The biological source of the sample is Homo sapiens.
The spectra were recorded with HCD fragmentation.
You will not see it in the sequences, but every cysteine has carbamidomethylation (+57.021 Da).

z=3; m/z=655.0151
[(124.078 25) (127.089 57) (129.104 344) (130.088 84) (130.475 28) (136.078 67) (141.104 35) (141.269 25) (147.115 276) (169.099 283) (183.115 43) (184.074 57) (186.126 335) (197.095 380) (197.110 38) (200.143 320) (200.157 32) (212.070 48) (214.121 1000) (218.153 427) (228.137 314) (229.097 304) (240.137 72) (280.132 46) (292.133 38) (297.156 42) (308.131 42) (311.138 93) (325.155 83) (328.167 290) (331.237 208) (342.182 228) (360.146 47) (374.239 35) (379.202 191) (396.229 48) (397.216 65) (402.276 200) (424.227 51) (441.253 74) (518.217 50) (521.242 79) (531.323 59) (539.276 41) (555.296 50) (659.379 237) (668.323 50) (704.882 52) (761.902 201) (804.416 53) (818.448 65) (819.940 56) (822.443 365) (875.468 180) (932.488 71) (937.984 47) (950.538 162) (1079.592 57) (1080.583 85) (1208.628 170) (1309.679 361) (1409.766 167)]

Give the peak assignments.
y1	147.115
y2	218.153
y3	331.237
y4	402.276
y5	531.323
y6	659.379
y7	822.443
y8	950.538
y9	1079.592
y10	1208.628
y11	1309.679
y12++	704.882
y13++	761.902
y14++	818.448
y15++	875.468
y16++	932.488
b2	214.121
b3	328.167
b4	441.253
b5	555.296
y1-H2O	129.104
y1-NH3	130.088
y2-H2O	200.143
b2-NH3	197.095
b3-NH3	311.138
b4-NH3	424.227
a2	186.126
internal-NL	228.137
internal-NN	229.097
internal-YQ	292.133
internal-NNL	342.182
internal-TEE	360.146
imm. Y	136.078

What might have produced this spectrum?
VNNLNVTEEKYQEALAK, 99%

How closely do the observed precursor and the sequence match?
The theoretical value, m/z 655.0092, yields a relative error of +9.0 ppm.

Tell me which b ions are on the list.
b2, b3, b4 and b5.

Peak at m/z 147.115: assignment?
m/z 147.115 represents y1, namely the last residue (K), charge 1+.